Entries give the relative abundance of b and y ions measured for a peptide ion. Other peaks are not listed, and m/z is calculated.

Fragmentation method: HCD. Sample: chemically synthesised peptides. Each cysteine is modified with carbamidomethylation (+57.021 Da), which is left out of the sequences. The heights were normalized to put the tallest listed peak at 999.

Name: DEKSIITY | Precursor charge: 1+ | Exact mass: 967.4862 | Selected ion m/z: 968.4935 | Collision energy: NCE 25
(245.077, 20) "b2"
(283.129, 40) "y2"
(373.172, 170) "b3"
(396.213, 20) "y3"
(460.204, 290) "b4"
(573.288, 659) "b5"
(596.329, 20) "y5"
(686.372, 999) "b6"
(724.424, 120) "y6"
(787.420, 390) "b7"
(853.467, 90) "y7"

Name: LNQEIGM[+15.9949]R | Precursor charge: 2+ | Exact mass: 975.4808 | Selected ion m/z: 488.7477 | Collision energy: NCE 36
(175.119, 285) "y1"
(228.134, 464) "b2"
(246.634, 59) "y4 2+"
(322.154, 71) "y2"
(356.193, 119) "b3"
(379.176, 999) "y3"
(485.235, 48) "b4"
(492.260, 725) "y4"
(621.302, 452) "y5"
(749.361, 309) "y6"
(863.404, 166) "y7"

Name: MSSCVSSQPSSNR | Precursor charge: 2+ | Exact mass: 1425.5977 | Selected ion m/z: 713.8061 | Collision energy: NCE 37
(175.119, 120) "y1"
(219.080, 150) "b2"
(289.162, 60) "y2"
(306.112, 50) "b3"
(376.194, 50) "y3"
(463.226, 60) "y4"
(560.279, 999) "y5"
(688.337, 90) "y6"
(775.369, 380) "y7"
(862.401, 989) "y8"
(961.470, 400) "y9"
(1121.500, 150) "y10"
(1208.532, 140) "y11"
(1295.564, 40) "y12"

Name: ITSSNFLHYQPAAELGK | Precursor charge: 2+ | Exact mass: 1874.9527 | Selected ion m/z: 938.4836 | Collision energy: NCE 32
(147.113, 190) "y1"
(204.134, 719) "y2"
(215.139, 180) "b2"
(317.218, 470) "y3"
(446.261, 200) "y4"
(517.298, 230) "y5"
(557.288, 100) "y10 2+"
(588.335, 80) "y6"
(644.820, 110) "b11 2+"
(650.314, 140) "b6"
(680.338, 100) "b12 2+"
(685.388, 999) "y7"
(744.386, 120) "y13 2+"
(787.902, 110) "y14 2+"
(813.446, 150) "y8"
(831.418, 130) "y15 2+"
(881.942, 110) "y16 2+"
(900.457, 310) "b8"
(976.510, 340) "y9"
(1063.521, 330) "b9"
(1113.569, 470) "y10"
(1191.579, 659) "b10"
(1226.653, 300) "y11"
(1359.669, 80) "b12"
(1373.721, 100) "y12"
(1430.706, 150) "b13"
(1559.749, 280) "b14"
(1672.833, 90) "b15"

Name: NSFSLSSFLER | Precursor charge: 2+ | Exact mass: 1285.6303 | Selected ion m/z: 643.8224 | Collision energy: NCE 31
(175.119, 180) "y1"
(202.082, 300) "b2"
(304.162, 50) "y2"
(349.151, 330) "b3"
(417.246, 30) "y3"
(436.183, 70) "b4"
(543.285, 20) "y9 2+"
(564.314, 90) "y4"
(651.346, 290) "y5"
(738.378, 859) "y6"
(851.462, 440) "y7"
(938.494, 999) "y8"
(1085.563, 480) "y9"
(1172.595, 60) "y10"